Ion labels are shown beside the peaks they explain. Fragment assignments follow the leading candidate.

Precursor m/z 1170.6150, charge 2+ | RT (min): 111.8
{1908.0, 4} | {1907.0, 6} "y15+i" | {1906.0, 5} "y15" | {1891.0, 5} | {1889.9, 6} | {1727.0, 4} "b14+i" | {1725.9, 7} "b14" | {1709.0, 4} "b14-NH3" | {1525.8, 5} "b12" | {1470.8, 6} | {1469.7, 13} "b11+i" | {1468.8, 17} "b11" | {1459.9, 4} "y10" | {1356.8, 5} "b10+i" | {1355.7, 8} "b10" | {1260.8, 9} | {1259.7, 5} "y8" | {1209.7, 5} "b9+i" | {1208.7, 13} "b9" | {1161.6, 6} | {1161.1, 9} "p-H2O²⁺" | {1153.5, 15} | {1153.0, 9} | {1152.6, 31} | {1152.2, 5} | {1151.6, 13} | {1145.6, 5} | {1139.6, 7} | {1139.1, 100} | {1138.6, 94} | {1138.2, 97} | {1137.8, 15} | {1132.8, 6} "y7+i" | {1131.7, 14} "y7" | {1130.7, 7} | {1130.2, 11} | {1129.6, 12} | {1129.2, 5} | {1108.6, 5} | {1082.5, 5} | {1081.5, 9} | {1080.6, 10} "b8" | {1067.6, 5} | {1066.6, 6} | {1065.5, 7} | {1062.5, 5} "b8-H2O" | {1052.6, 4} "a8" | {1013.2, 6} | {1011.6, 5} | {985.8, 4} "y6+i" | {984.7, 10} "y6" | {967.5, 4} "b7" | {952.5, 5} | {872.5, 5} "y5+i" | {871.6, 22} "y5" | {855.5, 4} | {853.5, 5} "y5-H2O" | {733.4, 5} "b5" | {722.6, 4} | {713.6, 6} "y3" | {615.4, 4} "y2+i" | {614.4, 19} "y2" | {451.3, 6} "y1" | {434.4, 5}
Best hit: [+304.2054]-EAGGNM[+15.9949]SIQFLGTVYK[+304.2054] as its M+1 isotope
Estimated probability: 0.80
Alternatives: [+304.2054]-EAGGNM[+15.9949]SIQ[+0.9840]FLGTVYK[+304.2054] (0.10)
Measured neutral mass: 2339.215 Da (M+1 peak)

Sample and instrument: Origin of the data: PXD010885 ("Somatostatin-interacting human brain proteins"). Sample origin: Homo sapiens. The sample was digested using trypsin. Acquisition: CID on Orbitrap Fusion ETD. Fragment tolerance: 0.5 m/z.